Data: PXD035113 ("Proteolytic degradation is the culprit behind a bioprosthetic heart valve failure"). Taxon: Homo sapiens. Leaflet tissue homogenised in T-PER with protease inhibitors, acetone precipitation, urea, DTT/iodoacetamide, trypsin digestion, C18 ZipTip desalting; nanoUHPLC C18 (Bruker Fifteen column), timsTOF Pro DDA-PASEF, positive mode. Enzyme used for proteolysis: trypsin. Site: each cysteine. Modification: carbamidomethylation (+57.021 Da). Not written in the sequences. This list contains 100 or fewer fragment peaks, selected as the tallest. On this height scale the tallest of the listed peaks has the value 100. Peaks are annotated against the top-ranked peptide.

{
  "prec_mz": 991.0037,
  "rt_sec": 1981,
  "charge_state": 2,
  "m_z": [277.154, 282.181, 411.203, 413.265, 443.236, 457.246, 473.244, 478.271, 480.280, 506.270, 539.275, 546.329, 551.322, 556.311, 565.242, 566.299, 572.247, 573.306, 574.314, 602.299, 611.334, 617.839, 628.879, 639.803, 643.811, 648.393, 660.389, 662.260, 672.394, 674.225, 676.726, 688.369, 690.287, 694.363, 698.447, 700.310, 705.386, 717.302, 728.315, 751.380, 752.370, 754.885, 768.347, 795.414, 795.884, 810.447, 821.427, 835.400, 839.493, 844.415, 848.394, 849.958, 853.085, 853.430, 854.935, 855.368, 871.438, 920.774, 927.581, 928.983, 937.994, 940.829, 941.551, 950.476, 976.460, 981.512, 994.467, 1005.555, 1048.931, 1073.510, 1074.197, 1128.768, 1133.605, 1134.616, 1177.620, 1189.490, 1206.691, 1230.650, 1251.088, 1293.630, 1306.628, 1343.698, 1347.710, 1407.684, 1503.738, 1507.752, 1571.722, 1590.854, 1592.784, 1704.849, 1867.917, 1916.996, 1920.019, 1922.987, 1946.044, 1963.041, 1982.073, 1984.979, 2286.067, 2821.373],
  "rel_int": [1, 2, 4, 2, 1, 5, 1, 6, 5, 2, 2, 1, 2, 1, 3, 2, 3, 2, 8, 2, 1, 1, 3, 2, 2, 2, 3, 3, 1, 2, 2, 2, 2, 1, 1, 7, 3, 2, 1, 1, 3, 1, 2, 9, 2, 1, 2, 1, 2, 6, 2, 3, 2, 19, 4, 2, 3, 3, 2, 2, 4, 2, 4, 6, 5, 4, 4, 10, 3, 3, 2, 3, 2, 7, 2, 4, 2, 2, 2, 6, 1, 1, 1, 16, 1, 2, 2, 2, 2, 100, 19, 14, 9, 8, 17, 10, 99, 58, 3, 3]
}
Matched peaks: y4 478.271; y7 +GM[+15.9949]I 795.414; y9 +PL 1005.555; y10 +Q 1133.605; y11 +C 1293.630; y12 +N 1407.684; y15 +PTV 1704.849; y16 +Y 1867.917; b2 +IY 277.154; b6 688.369; b7 +C 848.394; b8 +Q 976.460; b9 +P 1073.510; b13 1503.738; y9-CH4SO 941.551; y14-NH3^2 795.884; y15-NH3^2 844.415; b4-H2O 457.246; b5-H2O 556.311; int PTVNC 572.247; int PTVNCQ 700.310
Rank 1: IYPTVNCQPLGM[+15.9949]ISLMK
Confidence in the match: very high, 99%
Modifications: oxidation on M12 | Precursor error: +2.3 ppm | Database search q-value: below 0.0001 | Source protein: Kininogen-1 (KNG1, P01042) | Protein positions: 364-380 | Taxon: Homo sapiens | Residues the ladder does not order: P3-V5, G11-I13, S14-K17